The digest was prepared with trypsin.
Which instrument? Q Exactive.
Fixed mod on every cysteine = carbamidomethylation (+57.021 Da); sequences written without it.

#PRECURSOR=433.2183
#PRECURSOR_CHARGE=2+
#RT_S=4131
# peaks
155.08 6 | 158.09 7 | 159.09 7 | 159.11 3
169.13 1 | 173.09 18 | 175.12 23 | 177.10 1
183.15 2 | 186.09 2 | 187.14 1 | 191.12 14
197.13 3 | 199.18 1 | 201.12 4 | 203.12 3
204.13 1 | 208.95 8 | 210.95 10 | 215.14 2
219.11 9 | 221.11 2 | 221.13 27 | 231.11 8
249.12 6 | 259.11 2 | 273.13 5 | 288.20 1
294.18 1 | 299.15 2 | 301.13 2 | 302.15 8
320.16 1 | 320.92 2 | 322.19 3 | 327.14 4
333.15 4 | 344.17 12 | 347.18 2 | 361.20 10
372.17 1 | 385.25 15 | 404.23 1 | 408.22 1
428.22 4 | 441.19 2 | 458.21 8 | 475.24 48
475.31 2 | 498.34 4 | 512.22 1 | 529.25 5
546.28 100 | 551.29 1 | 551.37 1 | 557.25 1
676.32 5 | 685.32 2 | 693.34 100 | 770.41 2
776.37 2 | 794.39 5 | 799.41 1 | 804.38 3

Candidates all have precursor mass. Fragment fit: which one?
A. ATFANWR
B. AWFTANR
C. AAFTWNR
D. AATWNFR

(A)

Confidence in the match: 0.99
Annotation: 546.28 -> y4, 693.34 -> y5, 475.24 -> y3, 221.13 -> internal-TF-CO, 175.12 -> y1, 173.09 -> b2, 191.12 -> internal-FA-CO, 344.17 -> y2-NH3, 361.20 -> y2, 219.11 -> internal-FA, 231.11 -> internal-TF-H2O, 302.15 -> b3-H2O, 458.21 -> y3-NH3, 158.09 -> y1-NH3, 159.09 -> imm(W), 155.08 -> b2-H2O, 249.12 -> internal-TF, 273.13 -> internal-NW-CO, 529.25 -> y4-NH3, 794.39 -> y6, 676.32 -> y5-NH3, 333.15 -> internal-FAN, 347.18 -> y5 2+, 776.37 -> y6-H2O, 301.13 -> internal-NW, 186.09 -> internal-AN, 320.16 -> b3, 372.17 -> internal-ANW